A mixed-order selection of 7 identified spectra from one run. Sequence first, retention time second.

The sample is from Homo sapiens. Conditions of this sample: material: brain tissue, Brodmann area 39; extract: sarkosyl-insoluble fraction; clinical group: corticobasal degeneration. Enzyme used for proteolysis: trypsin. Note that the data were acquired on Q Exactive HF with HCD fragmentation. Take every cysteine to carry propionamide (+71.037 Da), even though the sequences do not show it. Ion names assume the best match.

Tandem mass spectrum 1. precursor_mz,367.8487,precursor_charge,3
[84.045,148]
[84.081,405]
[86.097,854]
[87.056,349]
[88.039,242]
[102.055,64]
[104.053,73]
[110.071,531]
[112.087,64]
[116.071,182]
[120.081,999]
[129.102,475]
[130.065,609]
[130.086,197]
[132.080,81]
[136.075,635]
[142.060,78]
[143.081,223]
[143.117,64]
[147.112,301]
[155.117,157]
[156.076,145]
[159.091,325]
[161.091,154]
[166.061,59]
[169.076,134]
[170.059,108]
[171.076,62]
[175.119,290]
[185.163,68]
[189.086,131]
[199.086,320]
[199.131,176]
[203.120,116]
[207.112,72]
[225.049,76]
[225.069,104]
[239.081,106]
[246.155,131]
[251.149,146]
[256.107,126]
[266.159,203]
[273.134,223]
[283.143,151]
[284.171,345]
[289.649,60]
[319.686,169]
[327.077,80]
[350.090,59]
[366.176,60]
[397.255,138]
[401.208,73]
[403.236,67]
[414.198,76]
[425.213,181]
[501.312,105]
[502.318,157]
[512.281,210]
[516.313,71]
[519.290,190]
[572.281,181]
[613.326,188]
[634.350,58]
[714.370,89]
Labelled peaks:
imm K-NH3: 84.081
imm L/I: 86.097
a1: 87.056
imm D: 88.039
imm H: 110.071
y1-H2O: 129.102
y1-NH3: 130.086
y1: 147.112
imm W: 159.091
y3²⁺: 199.131
y2-H2O: 266.159
a2: 273.134
y2: 284.171
DIH internal: 366.176
y3: 397.255
y7²⁺: 401.208
y4: 512.281
y5: 613.326
y6: 714.370
Rank 1: NWSTTDIHK
Confidence: 0.99
Lower-ranked matches: -
Eluted at 32.4 min

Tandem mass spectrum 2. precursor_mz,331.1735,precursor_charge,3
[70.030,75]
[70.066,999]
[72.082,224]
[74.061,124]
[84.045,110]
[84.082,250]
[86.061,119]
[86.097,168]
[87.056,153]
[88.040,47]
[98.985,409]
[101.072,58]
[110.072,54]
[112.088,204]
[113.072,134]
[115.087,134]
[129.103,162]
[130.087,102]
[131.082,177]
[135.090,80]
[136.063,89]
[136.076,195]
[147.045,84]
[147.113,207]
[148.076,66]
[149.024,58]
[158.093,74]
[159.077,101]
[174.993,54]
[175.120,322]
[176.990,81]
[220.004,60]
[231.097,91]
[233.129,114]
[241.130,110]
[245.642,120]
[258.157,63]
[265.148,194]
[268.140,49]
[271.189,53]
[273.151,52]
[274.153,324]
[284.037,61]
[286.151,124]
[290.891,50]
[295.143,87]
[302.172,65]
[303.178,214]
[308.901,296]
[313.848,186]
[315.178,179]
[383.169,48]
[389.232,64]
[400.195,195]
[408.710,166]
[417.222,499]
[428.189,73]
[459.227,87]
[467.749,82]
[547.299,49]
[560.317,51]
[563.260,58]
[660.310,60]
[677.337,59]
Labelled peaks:
imm P: 70.066
imm T: 74.061
imm Q-NH3: 84.045
imm N: 87.056
imm Q: 101.072
imm R-NH3: 112.088
a2: 131.082
imm Y: 136.076
b3²⁺: 158.093
b2: 159.077
y1: 175.120
y2-NH3: 286.151
y2: 303.178
b3: 315.178
y3-NH3: 400.195
y6-NH3²⁺: 408.710
y3: 417.222
y7²⁺: 467.749
y4-NH3: 563.260
y5-NH3: 660.310
y5: 677.337
Rank 1: GTRPYNQR
Confidence: 0.99
Lower-ranked matches: -
Eluted at 7.5 min

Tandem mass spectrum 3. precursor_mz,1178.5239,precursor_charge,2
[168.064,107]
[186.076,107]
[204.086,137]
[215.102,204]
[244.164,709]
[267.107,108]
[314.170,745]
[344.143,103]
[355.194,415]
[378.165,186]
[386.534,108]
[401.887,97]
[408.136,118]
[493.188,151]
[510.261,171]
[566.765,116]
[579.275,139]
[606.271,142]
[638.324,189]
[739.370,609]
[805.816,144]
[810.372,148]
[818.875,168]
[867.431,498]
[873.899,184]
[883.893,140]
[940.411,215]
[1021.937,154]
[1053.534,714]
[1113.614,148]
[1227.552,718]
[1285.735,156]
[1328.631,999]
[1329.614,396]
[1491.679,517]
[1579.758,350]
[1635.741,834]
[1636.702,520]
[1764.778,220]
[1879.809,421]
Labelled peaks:
b2: 215.102
y2: 244.164
HE internal: 267.107
b3: 314.170
y3-H2O: 355.194
DVY internal: 378.165
YDE internal: 408.136
DVYD internal: 493.188
y4: 510.261
y5: 638.324
y6: 739.370
y7: 867.431
y15-H2O²⁺: 873.899
y16²⁺: 940.411
y17²⁺: 1021.937
y9: 1053.534
y11: 1328.631
y12: 1491.679
y14: 1635.741
y15: 1764.778
y16: 1879.809
Rank 1: VDVYDEGSYTCSVQTQHEPK
Confidence: 0.99
Lower-ranked matches: -
Eluted at 57.2 min

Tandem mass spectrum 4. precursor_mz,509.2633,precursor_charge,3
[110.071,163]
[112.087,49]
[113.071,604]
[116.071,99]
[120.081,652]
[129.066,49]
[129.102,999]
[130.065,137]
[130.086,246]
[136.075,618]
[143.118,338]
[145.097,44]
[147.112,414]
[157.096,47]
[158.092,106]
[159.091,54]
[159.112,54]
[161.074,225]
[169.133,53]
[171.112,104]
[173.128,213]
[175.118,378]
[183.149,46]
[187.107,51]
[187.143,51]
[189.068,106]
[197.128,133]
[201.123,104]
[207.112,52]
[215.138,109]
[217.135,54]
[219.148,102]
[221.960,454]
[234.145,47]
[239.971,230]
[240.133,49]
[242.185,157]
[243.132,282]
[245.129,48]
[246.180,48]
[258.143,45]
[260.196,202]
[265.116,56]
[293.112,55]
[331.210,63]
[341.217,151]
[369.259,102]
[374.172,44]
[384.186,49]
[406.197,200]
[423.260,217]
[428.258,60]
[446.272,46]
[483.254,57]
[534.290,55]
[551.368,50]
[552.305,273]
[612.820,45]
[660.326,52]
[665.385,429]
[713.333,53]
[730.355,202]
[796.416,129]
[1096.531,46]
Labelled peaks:
y1-H2O: 129.102
y1-NH3: 130.086
imm Y: 136.075
y1: 147.112
a2: 161.074
b2: 189.068
b4-NH3²⁺: 207.112
y2-H2O: 242.185
y2: 260.196
MLE internal: 374.172
LEY internal: 406.197
y3: 423.260
y4-H2O: 534.290
y4: 552.305
y10²⁺: 612.820
y5: 665.385
b7-NH3: 713.333
b7: 730.355
y6: 796.416
y9: 1096.531
Rank 1: GMLKDNAMLEYLK
Confidence: 0.99
Lower-ranked matches: -
Eluted at 99.0 min

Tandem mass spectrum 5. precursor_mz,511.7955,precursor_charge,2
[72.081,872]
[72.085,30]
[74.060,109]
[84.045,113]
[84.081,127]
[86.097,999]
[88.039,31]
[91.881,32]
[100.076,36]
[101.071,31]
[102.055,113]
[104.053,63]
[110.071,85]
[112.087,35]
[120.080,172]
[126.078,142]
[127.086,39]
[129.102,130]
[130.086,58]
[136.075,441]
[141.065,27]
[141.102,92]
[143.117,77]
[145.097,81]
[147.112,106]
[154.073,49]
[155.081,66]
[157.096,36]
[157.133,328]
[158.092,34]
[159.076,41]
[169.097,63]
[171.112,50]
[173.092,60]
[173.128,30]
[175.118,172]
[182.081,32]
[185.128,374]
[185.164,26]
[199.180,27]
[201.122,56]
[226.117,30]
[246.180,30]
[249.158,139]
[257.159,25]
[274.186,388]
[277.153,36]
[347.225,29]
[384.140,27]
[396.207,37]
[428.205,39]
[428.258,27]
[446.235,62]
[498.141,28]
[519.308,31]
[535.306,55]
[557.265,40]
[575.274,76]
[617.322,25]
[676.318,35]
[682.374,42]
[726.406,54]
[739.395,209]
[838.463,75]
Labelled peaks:
imm V: 72.081
imm T: 74.060
imm K-NH3: 84.081
imm L/I: 86.097
imm F: 120.080
y1-H2O: 129.102
y1-NH3: 130.086
AV-CO internal: 143.117
y1: 147.112
VG internal: 157.096
a2: 157.133
AV internal: 171.112
TV-CO internal: 173.128
b2: 185.128
TV internal: 201.122
y2: 246.180
y3: 347.225
y5: 535.306
y6: 682.374
y7: 739.395
y8: 838.463
Rank 1: LAVGFSTTVK
Confidence: 0.99
Lower-ranked matches: -
Eluted at 66.0 min

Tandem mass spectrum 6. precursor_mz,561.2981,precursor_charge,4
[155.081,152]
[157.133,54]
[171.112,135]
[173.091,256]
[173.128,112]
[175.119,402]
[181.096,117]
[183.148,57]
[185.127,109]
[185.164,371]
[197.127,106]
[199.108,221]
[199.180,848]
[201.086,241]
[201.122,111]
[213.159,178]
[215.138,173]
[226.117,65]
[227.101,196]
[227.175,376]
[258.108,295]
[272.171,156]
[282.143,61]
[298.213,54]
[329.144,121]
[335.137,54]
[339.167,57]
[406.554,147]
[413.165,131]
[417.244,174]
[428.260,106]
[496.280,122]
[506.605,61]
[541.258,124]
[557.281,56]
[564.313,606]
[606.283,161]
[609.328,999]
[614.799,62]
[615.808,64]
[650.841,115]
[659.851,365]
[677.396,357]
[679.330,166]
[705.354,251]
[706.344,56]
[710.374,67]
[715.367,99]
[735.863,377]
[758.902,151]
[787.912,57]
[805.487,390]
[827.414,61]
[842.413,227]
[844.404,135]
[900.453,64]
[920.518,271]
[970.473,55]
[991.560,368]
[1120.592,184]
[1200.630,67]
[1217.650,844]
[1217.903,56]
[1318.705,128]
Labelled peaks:
GP internal: 155.081
IA-CO internal: 157.133
PT-CO internal: 171.112
AE-CO internal: 173.091
y1: 175.119
PT-H2O internal: 181.096
IA internal: 185.127
PT internal: 199.108
a2: 199.180
AE internal: 201.086
PE internal: 227.101
b2: 227.175
AEG internal: 258.108
b3: 298.213
AEGA internal: 329.144
y10³⁺: 406.554
PEAD internal: 413.165
y3: 417.244
y8²⁺: 496.280
PEADK internal: 541.258
y4: 564.313
y10²⁺: 609.328
y11-H2O²⁺: 650.841
y11²⁺: 659.851
y5: 677.396
y12²⁺: 710.374
y13²⁺: 758.902
y6: 805.487
y7: 920.518
y8: 991.560
y9: 1120.592
y10-NH3: 1200.630
y10: 1217.650
y11: 1318.705
Rank 1: IIAEGANGPTTPEADKIFLER
Confidence: 0.99
Lower-ranked matches: -
Eluted at 88.7 min

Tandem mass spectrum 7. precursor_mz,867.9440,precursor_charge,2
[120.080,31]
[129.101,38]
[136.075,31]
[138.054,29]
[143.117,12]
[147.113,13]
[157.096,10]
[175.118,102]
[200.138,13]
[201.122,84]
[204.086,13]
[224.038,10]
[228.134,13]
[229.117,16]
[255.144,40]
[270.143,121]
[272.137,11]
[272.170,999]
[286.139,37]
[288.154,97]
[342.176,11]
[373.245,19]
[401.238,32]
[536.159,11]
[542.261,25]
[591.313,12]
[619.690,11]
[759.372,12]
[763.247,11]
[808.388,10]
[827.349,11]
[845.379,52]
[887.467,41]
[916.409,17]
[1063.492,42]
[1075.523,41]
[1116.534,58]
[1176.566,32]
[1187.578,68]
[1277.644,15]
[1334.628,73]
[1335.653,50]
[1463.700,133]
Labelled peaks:
imm F: 120.080
y1: 175.118
SI internal: 201.122
y2-NH3: 255.144
b3-H2O: 270.143
y2: 272.170
b3: 288.154
a4: 373.245
b4: 401.238
y6: 759.372
y7: 887.467
y10: 1116.534
y11: 1187.578
y12: 1334.628
b14: 1463.700
Rank 1: SSIIFAGGDKWSVDPR
Confidence: 0.99
Lower-ranked matches: -
Eluted at 92.9 min